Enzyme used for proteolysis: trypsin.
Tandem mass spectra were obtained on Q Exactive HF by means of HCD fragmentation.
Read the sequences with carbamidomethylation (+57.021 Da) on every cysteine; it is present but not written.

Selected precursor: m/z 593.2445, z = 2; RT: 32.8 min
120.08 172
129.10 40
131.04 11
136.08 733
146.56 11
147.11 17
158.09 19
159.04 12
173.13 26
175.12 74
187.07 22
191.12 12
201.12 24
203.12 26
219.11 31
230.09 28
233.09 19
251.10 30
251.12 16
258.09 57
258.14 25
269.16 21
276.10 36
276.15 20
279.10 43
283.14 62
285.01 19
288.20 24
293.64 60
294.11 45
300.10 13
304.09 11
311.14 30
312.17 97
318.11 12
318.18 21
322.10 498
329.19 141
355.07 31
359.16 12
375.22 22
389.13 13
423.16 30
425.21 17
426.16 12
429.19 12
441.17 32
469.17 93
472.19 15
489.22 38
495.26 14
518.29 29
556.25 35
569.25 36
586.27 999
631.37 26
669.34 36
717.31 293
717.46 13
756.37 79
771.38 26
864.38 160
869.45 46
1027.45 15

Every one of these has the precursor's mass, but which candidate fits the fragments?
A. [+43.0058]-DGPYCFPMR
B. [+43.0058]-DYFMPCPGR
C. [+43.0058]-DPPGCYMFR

B; [+43.0058]-DYFMPCPGR. Counting the matched b and y ions gives 3 for A, 12 for B and 3 for C.

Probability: 85%
Labelled peaks: y1 at 175.12, y3 at 329.19, y4 at 489.22, y5 at 586.27, y5++ at 293.64, y6 at 717.31, y6++ at 359.16, y7 at 864.38, y8 at 1027.45, b1 at 159.04, b2 at 322.10, b3 at 469.17, y1-NH3 at 158.09, y3-NH3 at 312.17, y4-NH3 at 472.19, y5-NH3 at 569.25, b2-H2O at 304.09, a1 at 131.04, a2 at 294.11, a3 at 441.17, int(PC-CO) at 230.09, int(PC) at 258.09, int(YF-CO) at 283.14, int(YF) at 311.14, int(MPC) at 389.13, imm(F) at 120.08, imm(Y) at 136.08